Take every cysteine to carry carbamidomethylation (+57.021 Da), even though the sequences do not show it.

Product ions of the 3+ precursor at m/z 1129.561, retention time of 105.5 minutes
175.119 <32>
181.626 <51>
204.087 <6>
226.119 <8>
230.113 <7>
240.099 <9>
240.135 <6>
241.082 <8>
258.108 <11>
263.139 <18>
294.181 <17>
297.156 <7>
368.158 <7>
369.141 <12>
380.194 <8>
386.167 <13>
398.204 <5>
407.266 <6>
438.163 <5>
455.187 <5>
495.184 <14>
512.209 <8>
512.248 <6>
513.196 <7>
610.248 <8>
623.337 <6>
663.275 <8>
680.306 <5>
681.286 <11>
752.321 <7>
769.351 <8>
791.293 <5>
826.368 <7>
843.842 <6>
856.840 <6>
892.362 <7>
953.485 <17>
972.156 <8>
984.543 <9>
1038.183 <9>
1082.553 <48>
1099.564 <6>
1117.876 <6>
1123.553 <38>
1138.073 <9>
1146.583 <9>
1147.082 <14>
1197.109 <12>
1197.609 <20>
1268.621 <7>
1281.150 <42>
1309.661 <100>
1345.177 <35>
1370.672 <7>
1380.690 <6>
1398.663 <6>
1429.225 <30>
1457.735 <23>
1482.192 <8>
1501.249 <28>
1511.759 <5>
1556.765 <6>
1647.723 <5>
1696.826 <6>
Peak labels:
QP internal	226.119
a2+	230.113
b2-H2O+	240.099
PAA internal	240.135
b2-NH3+	241.082
b2+	258.108
y2+	294.181
GPAA internal	297.156
b3-H2O+	368.158
b3-NH3+	369.141
b3+	386.167
PATQ internal	398.204
y3+	407.266
b4-H2O+	455.187
b5-H2O+	512.209
b5-NH3+	513.196
b6-NH3+	610.248
y5+	623.337
b7-H2O+	680.306
b7-NH3+	681.286
b8-NH3+	752.321
b8+	769.351
b9+	826.368
y8+	984.543
y18++	1082.553
y9+	1099.564
precursor-H2O+++	1123.553
y19-NH3++	1138.073
y19++	1146.583
y19++ iso1	1147.082
y20++	1197.109
y20++ iso1	1197.609
y22++	1281.150
y23++	1309.661
y24++	1345.177
y25++	1380.690
y26++	1429.225
y27++	1457.735
b28-NH3++	1482.192
y28++	1501.249
y29-NH3++	1556.765
Proposed sequence: QEQSGPAAGPATQPGLYSYIRDDLFTSEIFK [99%]
Share of listed intensity explained: 72%
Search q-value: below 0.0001
Protein's organism: Cricetulus griseus
Observed mass: 3385.661 Da
Residues whose order the peaks leave open: Q1-E2, P10-A11, P14-D22, L24-T26, S27-E28, F30-K31

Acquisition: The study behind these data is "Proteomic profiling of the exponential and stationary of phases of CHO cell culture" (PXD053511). The sample was obtained from Cricetulus griseus. Experimental condition: strain: CHO-K1GS (non-antibody producing); material: cell pellet; medium: CD FortiCHO with 4 mM L-glutamine; treatment: cycloheximide before harvest; dose: 100 µg/ml for 5 min; time: 96 h (exponential phase). Digested with trypsin. Recorded with HCD fragmentation (instrument: Orbitrap Eclipse).